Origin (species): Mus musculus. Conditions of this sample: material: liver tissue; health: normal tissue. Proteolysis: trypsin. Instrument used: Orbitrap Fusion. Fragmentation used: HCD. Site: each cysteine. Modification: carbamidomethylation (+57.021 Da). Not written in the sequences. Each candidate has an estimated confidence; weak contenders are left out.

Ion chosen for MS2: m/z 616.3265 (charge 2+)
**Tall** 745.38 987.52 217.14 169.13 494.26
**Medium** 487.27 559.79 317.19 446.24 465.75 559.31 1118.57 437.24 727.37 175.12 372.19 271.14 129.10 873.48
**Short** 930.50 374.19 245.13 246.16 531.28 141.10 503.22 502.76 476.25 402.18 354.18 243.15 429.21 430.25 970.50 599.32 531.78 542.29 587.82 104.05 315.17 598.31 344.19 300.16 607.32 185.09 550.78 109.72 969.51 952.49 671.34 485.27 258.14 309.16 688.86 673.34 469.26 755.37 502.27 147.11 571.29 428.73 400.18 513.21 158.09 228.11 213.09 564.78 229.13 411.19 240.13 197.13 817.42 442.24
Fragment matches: y7 at 745.38 | y8 at 987.52 | a2 at 217.14 | y8++ at 494.26 | b3 at 487.27 | y9++ at 559.79 | y3 at 317.19 | y4 at 446.24 | y5 at 559.31 | y9 at 1118.57 | y7-H2O at 727.37 | y1 at 175.12 | int(K(+114.04)E) at 372.19 | int(MK(+114.04)) at 374.19 | b2 at 245.13 | y2 at 246.16 | int(K(+114.04)E-H2O) at 354.18 | y4-NH3 at 429.21 | y8-NH3 at 970.50 | y6-NH3 at 599.32 | y5-NH3 at 542.29 | imm(M) at 104.05 | int(K(+114.04)E-CO) at 344.19 | y3-NH3 at 300.16 | precursor-H2O++ at 607.32 | y9-H2O++ at 550.78 | y8-H2O at 969.51 | b5 at 673.34 | b3-H2O at 469.26 | y1-NH3 at 158.09 | y2-NH3 at 229.13
Plausible peptides:
1. LMK(+114.04)EGLEAAR (99%)
Formula: C51H90N16O17S; Precursor error: -0.5 ppm; Share of listed intensity explained: 74%; Bonds covered: 8 of 9; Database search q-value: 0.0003; Protein match: Betaine--homocysteine S-methyltransferase 1 (Bhmt, O35490); Measured neutral mass: 1230.638 Da; Order not fixed by the main ion series: E4-G5